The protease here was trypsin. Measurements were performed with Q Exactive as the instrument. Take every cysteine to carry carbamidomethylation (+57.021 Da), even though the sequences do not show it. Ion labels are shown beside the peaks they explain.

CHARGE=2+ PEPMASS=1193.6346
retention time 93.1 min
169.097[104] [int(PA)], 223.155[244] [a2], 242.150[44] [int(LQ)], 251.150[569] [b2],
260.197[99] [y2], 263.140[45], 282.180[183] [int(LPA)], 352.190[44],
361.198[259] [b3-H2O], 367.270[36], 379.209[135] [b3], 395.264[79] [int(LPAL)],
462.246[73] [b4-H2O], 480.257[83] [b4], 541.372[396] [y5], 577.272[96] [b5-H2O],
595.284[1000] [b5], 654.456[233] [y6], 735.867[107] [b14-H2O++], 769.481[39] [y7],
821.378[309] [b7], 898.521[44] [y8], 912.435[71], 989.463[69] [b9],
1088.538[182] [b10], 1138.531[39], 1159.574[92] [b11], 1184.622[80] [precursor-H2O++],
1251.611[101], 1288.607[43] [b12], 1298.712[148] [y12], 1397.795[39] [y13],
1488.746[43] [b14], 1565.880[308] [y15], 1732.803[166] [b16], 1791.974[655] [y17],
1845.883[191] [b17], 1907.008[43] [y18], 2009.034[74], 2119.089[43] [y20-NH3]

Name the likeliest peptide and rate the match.
HLQTDPEPAVAETVEDLPALIK (99%)

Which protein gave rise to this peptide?
histidine kinase (asgA, Q1D8Y4), residues 188 to 209.